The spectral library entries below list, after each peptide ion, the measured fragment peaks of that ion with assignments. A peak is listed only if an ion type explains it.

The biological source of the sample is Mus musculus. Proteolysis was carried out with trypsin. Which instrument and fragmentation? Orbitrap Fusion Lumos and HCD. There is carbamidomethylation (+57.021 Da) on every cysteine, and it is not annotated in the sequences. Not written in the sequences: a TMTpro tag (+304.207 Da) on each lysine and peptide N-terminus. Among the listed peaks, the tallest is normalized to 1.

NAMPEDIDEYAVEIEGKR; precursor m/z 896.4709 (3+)
136.076, 0.194 [Y immonium]; 175.119, 0.176 [y1]; 201.123, 0.040 [DI-CO internal]; 227.103, 0.092 [PE internal]; 229.118, 0.051 [DI internal]; 305.215, 0.382 [whole tag]; 332.725, 0.077 [y3(2+)]; 342.130, 0.346 [PED internal]
391.260, 0.059 [a1]; 419.258, 0.343 [b1]; 455.214, 0.067 [PEDI internal]; 462.300, 0.163 [a2]; 490.295, 0.611 [b2]; 518.308, 0.048 [y6(2+)]; 567.847, 0.050 [y7(2+)]; 570.241, 0.188 [PEDID internal]
593.342, 0.123 [a3]; 603.366, 0.064 [y8(2+)]; 621.336, 1.000 [b3]; 647.418, 0.069 [y3-NH3]; 664.444, 0.191 [y3]; 699.284, 0.099 [PEDIDE internal]; 749.421, 0.153 [y10(2+)]; 776.460, 0.077 [y4-NH3]
793.489, 0.078 [y4]; 863.467, 0.096 [y12(2+)]; 906.570, 0.139 [y5]; 962.459, 0.322 [b6]; 1018.590, 0.051 [y6-NH3]; 1034.032, 0.396 [y15(2+)]; 1035.616, 0.251 [y6]; 1075.546, 0.066 [b7]
1099.552, 0.060 [y16(2+)]; 1134.683, 0.255 [y7]; 1135.067, 0.092 [y17(2+)]; 1190.568, 0.141 [b8]; 1205.717, 0.228 [y8]; 1319.613, 0.114 [b9]; 1368.780, 0.145 [y9]; 1497.818, 0.132 [y10]
1612.851, 0.148 [y11]; 1725.929, 0.122 [y12]; 1840.950, 0.058 [y13]
How sure: very high, 99%

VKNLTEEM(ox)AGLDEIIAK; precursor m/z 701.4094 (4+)
102.055, 0.035 [E immonium]; 143.118, 0.029 [GL-CO internal]; 171.113, 0.021 [GL internal]; 197.129, 0.024 [LT-H2O internal]; 215.139, 0.021 [LT internal]; 217.082, 0.021 [DE-CO internal]; 219.080, 0.021 [M(ox)A internal]; 229.119, 0.036 [LD internal]
245.077, 0.147 [DE internal]; 259.075, 0.023 [EM(ox)-H2O internal]; 277.086, 0.034 [EM(ox) internal]; 286.140, 0.043 [GLD internal]; 305.215, 0.046 [whole tag]; 357.177, 0.058 [AGLD internal]; 358.161, 0.066 [LDE internal]; 388.118, 0.037 [EEM(ox)-H2O internal]
404.283, 0.051 [b1]; 406.128, 0.030 [EEM(ox) internal]; 418.796, 0.046 [b2(2+)]; 451.320, 0.596 [y1]; 475.819, 0.050 [b3(2+)]; 522.358, 1.000 [y2]; 532.361, 0.207 [b4(2+)]; 573.881, 0.042 [b5-H2O(2+)]
582.884, 0.303 [b5(2+)]; 635.442, 0.637 [y3]; 638.401, 0.031 [b6-H2O(2+)]; 647.406, 0.371 [b6(2+)]; 711.927, 0.521 [b7(2+)]; 748.526, 0.083 [y4]; 776.440, 0.048 [b8-H2O(2+)]; 785.445, 0.448 [b8(2+)]
811.959, 0.023 [b9-H2O(2+)]; 820.963, 0.267 [b9(2+)]; 840.468, 0.047 [b10-H2O(2+)]; 849.474, 0.651 [b10(2+)]; 877.572, 0.029 [y5]; 906.016, 0.132 [b11(2+)]; 954.527, 0.028 [b12-H2O(2+)]; 963.530, 0.311 [b12(2+)]
992.599, 0.032 [y6]; 1019.045, 0.019 [b13-H2O(2+)]; 1028.051, 0.407 [b13(2+)]; 1063.711, 0.018 [b4]; 1084.594, 0.024 [b14(2+)]; 1164.756, 0.020 [b5]; 1293.798, 0.019 [b6]
How sure: very high, 99%